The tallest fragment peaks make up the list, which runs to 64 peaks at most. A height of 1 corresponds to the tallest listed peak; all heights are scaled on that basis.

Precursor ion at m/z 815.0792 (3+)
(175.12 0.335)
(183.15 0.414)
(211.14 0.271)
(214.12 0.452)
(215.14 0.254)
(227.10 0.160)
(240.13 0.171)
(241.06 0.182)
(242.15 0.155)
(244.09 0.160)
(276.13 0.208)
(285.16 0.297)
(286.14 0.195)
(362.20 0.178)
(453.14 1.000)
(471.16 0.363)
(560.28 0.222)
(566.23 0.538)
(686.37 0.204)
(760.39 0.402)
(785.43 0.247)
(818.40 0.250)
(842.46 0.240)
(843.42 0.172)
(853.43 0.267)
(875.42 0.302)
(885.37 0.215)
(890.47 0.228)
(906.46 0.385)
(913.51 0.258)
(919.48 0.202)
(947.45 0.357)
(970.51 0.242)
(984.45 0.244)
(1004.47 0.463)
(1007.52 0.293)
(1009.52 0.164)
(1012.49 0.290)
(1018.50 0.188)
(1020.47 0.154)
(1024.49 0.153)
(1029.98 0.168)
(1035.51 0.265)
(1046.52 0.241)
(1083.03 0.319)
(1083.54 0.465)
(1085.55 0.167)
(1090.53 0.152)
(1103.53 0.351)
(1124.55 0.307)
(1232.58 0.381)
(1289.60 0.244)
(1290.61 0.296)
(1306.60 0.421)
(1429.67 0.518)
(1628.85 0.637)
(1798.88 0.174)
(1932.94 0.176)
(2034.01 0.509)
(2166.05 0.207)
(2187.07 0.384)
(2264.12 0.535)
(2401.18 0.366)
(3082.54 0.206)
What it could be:
* KLESDLVQIQGEVEDTVQE(cam)AR (0.70)
Measured neutral mass: 2442.216 Da
Labelled peaks: y1 = 175.12, y4 = 560.28, b6 = 686.37, y6 = 760.39, b7 = 785.43, y7 = 875.42, b8 = 913.51, y8 = 1004.47, b19-H2O++ = 1090.53, y9 = 1103.53, y10 = 1232.58, y11 = 1289.60

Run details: Species sampled: Danio rerio. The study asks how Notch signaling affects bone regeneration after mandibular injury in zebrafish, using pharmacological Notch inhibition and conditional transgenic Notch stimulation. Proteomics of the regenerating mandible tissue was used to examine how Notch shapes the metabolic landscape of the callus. The sample: material: regenerating mandible tissue. Proteolysis: trypsin. Note that the instrument was Q Exactive HF. These are deconvoluted peaks, so an ion of higher charge, the precursor included, can appear at its 1+ m/z.